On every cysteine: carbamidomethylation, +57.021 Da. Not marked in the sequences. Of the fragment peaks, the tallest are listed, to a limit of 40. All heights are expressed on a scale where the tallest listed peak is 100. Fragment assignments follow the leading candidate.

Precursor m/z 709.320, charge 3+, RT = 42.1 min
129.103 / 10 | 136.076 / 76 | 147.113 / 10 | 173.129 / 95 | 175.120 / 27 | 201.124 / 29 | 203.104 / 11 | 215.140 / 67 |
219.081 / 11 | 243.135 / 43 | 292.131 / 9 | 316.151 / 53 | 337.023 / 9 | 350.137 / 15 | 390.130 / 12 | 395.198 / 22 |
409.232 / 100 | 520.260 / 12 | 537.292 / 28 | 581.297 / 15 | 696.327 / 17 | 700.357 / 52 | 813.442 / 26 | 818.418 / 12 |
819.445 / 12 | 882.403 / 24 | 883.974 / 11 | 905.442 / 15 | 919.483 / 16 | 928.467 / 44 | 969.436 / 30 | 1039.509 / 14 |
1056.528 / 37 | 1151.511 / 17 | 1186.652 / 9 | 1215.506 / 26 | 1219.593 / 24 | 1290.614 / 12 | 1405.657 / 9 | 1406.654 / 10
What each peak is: imm. Y = 136.076; y1 = 175.120; a2 = 215.140; b2 = 243.135; int YQ = 292.131; int DYA = 350.137; y3 = 409.232; y4-NH3 = 520.260; y4 = 537.292; y5 = 700.357; y6 = 813.442; y7 = 928.467; y8-NH3 = 1039.509; y8 = 1056.528; y9 = 1219.593; y11 = 1405.657; y11 M+1 = 1406.654
First choice: LEEDYADAYQDLYQPHR (confidence 90%)
Modifications: none
Molecular formula: C94H132N24O33
Explained intensity: 55%
Cleavages seen: 10 of 16
Protein: Voltage-dependent L-type calcium channel subunit beta-3 (CACNB3, P54284)
Taxon: Homo sapiens

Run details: The origin of the sample is Homo sapiens. Fragmentation: HCD.